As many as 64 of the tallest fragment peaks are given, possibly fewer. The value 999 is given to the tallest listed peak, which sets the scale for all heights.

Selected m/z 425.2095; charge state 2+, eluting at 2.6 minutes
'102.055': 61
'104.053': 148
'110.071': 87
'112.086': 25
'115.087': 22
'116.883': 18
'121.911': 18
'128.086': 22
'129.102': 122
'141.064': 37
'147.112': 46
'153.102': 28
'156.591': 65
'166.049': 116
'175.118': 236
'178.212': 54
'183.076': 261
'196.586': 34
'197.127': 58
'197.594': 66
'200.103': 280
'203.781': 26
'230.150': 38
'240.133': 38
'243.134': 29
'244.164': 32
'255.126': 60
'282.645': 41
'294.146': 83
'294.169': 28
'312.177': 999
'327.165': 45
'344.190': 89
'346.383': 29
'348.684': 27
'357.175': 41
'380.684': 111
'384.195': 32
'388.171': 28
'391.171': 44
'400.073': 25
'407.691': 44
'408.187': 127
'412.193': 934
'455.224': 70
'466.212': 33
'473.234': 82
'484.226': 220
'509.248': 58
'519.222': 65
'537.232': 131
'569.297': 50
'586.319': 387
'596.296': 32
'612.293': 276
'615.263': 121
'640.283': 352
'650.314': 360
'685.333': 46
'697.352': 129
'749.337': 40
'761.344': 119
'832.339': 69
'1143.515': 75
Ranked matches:
1. AQLENM[Oxidation]K | 99%
Chemical formula: C34H60N10O13S | Theoretical neutral mass: 848.4062 Da | Mass error: -2.1 ppm | Intensity explained: 34% | Bond coverage: 5 of 6 | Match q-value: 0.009 | Neutral mass: 848.404 Da | Residues the ladder does not order: A1-Q2
Peak identities: 147.112: y1; 294.146: y2; 408.187: y3; 537.232: y4; 650.314: y5; 200.103: b2; 129.102: y1-H2O; 230.150: y2-CH4SO; 344.190: y3-CH4SO; 473.234: y4-CH4SO; 519.222: y4-H2O; 586.319: y5-CH4SO; 761.344: y6-NH3; 380.684: y6-H2O²⁺; 183.076: b2-NH3; 357.175: LEN internal; 102.055: E immonium; 104.053: M immonium

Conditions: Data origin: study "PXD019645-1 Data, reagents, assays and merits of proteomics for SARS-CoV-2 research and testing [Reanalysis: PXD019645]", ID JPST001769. The digesting enzyme was trypsin. Which instrument? Orbitrap Fusion Lumos.